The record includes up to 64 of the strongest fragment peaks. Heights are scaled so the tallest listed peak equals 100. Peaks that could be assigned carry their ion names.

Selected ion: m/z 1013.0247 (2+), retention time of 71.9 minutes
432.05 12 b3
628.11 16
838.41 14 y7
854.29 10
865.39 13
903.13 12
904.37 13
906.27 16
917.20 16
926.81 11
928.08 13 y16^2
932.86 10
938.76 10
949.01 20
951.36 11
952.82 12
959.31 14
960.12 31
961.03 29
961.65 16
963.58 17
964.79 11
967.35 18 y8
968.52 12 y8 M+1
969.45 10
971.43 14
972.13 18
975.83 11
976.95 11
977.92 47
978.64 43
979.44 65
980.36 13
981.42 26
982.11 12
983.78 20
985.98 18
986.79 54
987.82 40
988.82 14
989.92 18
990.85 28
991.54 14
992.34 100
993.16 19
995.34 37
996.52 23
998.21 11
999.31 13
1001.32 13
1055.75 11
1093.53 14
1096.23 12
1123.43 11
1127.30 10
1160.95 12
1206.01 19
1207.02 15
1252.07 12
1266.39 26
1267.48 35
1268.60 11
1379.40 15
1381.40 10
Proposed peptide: (cam)-IC(cam)TTLIGLEEHLNALDR - 35%
Observed mass: 2024.035 Da

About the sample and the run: The sample: material: liver. Digestion of the proteins employed trypsin. The method of fragmentation was CID. Expect fragment mass errors of up to 0.5 m/z.